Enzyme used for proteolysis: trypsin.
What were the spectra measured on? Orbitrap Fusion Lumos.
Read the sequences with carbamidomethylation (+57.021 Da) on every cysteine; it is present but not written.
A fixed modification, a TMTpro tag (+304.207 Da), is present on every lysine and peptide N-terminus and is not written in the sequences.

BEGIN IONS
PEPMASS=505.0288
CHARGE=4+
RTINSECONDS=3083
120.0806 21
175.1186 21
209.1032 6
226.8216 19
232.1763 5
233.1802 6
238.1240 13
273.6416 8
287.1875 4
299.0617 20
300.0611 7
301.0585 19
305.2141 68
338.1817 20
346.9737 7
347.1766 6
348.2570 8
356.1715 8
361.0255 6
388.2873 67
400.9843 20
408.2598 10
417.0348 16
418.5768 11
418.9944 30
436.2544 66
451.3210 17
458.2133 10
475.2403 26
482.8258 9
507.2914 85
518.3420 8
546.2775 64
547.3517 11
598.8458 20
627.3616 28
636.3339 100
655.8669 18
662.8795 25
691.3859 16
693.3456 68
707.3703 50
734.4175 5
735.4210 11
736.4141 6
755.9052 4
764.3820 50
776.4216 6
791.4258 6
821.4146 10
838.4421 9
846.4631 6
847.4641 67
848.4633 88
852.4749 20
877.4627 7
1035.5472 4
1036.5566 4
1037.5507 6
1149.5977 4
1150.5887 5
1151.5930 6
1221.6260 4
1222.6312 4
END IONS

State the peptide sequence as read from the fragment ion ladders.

With m/z 505.0288 and charge 4+, the precursor has a neutral mass of 2016.086 Da.

y series (read from the C-terminus; start 19.018, water plus a proton):
y1 175.1186: +156.1008 = R
y2 338.1817: +163.0631 = Y
y3 475.2403: +137.0586 = H
y4 546.2775: +71.0372 = A
y5 693.3456: +147.0681 = F
y6 764.3820: +71.0364 = A
Spacing between the final y ion and MH+: 1252.71 = a gap, not read here

b series from the N-terminal end, starting value H+ (1.007):
b1 436.2544: +435.2471 = M with the terminal +304.21
b2 507.2914: +71.0370 = A
b3 636.3339: +129.0425 = E
b4 707.3703: +71.0364 = A
b5 821.4146: +114.0443 = N

Given the precursor mass, the b ion at 821.4146 and the y ion at 764.3820 break bonds that are 432.30 apart: K(+304.21)

So the match is MAEANKAFAHYR, and its mass works out to 2016.086 Da.

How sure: high
Peak annotations:
- 636.3339: b3
- 507.2914: b2
- 693.3456: y5
- 305.2141: tag ion
- 436.2544: b1
- 546.2775: y4
- 764.3820: y6
- 707.3703: b4
- 627.3616: b6++
- 475.2403: y3
- 662.8795: b7++
- 120.0806: imm. F
- 175.1186: y1
- 598.8458: y7++
- 338.1817: y2
- 655.8669: y8++
- 691.3859: y9++
- 238.1240: y3++
- 547.3517: int NK
- 821.4146: b5
- 408.2598: a1
- 458.2133: y3-NH3
- 273.6416: y4++
- 356.1715: int FAH
- 209.1032: int AH
- 347.1766: y5++
- 736.4141: b8++
- 791.4258: y11++
- 755.9052: y10++